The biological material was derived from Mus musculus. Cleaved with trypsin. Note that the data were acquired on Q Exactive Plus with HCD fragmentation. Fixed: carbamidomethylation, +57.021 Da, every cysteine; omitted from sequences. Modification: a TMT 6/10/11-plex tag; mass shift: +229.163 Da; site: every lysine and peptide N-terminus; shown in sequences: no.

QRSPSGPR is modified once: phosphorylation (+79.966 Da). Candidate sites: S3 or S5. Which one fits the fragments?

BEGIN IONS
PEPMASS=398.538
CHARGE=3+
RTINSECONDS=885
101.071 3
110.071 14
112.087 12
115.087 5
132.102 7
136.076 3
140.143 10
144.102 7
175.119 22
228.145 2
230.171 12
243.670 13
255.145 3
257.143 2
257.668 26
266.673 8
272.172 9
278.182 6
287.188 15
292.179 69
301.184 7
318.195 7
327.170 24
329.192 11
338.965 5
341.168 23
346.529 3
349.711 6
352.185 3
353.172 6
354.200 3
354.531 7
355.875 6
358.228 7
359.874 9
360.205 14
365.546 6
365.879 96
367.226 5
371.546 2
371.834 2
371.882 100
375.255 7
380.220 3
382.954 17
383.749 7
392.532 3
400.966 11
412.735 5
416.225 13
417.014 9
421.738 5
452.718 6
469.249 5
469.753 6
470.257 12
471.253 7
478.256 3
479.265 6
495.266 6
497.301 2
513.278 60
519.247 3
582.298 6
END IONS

QRS(+79.97)PSGPR, modified at S3. Evidence: b3++ at 341.168, y4 at 416.225 and y5 at 513.278. Fits S3. Does not fit S5.

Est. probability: 0.99
Ion assignments:
- Imm-Q, 101.07
- Imm-R-NH3, 112.09
- y1, 175.12
- whole tag, 230.17
- y2-NH3, 255.15
- y5++, 257.14
- b2++, 257.67
- y2, 272.17
- b3-H3PO4++, 292.18
- y3, 329.19
- b3++, 341.17
- b1, 358.23
- p-H3PO4+++, 365.88
- p-H2O+++, 392.53
- b6-H3PO4++, 412.74
- y4, 416.23
- b6-H2O++, 452.72
- y5-H2O, 495.27
- b2-NH3, 497.30
- y5, 513.28
- y6-H3PO4, 582.30